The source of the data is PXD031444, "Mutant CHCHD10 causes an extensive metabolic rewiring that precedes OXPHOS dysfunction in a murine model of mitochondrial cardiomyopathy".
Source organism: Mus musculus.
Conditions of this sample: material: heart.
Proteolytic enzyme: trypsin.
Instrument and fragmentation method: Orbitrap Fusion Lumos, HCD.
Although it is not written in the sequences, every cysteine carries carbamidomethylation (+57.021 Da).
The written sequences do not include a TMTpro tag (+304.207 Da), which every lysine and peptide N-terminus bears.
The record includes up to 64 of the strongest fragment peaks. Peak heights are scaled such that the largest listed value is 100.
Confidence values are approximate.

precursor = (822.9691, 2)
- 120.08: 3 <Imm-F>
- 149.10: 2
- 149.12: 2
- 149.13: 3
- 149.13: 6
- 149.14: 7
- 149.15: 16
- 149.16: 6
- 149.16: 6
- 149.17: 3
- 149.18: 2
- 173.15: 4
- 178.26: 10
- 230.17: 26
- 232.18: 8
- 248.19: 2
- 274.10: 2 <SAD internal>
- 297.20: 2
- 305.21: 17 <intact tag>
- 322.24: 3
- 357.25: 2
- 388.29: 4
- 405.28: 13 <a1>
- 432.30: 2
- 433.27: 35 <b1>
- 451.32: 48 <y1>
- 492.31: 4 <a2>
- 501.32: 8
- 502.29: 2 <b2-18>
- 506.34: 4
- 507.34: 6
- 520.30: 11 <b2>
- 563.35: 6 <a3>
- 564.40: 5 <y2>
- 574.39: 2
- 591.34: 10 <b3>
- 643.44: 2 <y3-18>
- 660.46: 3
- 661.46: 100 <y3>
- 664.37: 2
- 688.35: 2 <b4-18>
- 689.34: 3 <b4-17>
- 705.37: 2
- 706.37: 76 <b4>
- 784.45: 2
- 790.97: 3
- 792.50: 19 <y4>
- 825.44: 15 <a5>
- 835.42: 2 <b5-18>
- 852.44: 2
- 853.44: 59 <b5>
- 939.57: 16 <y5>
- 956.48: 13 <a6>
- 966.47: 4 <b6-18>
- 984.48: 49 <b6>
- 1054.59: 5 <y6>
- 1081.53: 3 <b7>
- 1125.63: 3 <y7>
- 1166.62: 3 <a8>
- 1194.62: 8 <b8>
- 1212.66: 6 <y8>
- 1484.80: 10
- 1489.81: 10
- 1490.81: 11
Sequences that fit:
#1 QSADFMPLK	very strong
Mods: only the fixed ones | Elemental formula: C62[13C]14H123N13[15N]4O20S | Theoretical neutral mass: 1643.9202 Da | Error: +2.1 ppm | Intensity explained: 75% | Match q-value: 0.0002 | Protein match: Atypical kinase COQ8A, mitochondrial (Coq8a, Q60936) | Species: Mus musculus | Order taken from the database: none